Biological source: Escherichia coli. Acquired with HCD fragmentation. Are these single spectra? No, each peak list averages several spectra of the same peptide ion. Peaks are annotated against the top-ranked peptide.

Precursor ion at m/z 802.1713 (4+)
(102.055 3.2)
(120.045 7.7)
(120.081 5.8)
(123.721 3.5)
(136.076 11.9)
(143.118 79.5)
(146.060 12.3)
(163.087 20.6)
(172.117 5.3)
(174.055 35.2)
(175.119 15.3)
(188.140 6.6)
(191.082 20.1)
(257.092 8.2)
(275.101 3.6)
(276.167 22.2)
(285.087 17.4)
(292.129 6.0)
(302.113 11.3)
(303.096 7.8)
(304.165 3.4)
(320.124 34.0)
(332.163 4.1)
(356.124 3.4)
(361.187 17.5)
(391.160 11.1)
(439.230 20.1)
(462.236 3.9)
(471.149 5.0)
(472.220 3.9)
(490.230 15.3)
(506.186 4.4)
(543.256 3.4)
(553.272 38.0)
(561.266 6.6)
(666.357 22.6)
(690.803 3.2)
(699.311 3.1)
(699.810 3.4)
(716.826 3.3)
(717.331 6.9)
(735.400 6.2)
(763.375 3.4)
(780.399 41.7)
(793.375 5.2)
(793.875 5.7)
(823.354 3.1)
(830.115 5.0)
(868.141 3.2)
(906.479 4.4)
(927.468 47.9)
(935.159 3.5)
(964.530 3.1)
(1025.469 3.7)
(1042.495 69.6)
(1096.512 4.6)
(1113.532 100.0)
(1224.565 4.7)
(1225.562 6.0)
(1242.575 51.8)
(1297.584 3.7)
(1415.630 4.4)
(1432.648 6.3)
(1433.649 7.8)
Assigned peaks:
ion	m/z
immonium E	102.055
y1	175.119
a3	304.165
b3	332.163
a5	462.236
b5-H2O	472.220
b5	490.230
y20+++	735.400
y23+++	830.115
y26+++	935.159
Putative peptide: AIM(ox)ASDLGLNPNSAGSDIRVPLPPLTEERR
Assignment confidence: 60%
Alternatives: none close